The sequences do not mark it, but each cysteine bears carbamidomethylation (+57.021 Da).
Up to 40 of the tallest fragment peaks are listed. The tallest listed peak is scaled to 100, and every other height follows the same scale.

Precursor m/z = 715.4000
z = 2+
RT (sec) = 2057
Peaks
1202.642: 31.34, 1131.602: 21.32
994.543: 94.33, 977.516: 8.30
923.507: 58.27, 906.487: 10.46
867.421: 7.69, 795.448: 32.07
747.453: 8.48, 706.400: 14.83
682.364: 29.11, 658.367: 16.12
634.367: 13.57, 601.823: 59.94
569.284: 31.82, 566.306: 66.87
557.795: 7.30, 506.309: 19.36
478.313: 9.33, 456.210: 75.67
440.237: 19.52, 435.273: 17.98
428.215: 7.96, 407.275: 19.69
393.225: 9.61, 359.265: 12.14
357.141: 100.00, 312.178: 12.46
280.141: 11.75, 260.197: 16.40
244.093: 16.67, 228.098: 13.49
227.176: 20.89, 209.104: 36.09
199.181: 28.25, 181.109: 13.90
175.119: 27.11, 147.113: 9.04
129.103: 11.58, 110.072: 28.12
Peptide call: IIAHAQLLEQHR via the M+1 peak
Match confidence: 90%
Mods: none; Protein: Multifunctional protein CAD (CAD, P27708); Organism: Homo sapiens; Order taken from the database: none
Marked peaks: 110.072 imm H, 175.119 y1, 181.109 internal AH-28, 199.181 a2, 209.104 internal AH, 227.176 b2, 280.141 internal AHA, 312.178 y2, 393.225 internal IAHA, 407.275 a4, 435.273 b4, 440.237 y3, 478.313 a5, 506.309 b5, 557.795 y9-17(2+), 566.306 y9(2+), 569.284 y4, 601.823 y10(2+), 634.367 b6, 658.367 y11(2+), 682.364 y5, 706.400 precursor-17(2+), 747.453 b7, 795.448 y6, 906.487 y7-17, 923.507 y7, 977.516 y8-17, 994.543 y8, 1131.602 y9, 1202.642 y10

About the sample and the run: Sample source (organism): Homo sapiens. Digestion enzyme: trypsin. The spectra were recorded with HCD fragmentation.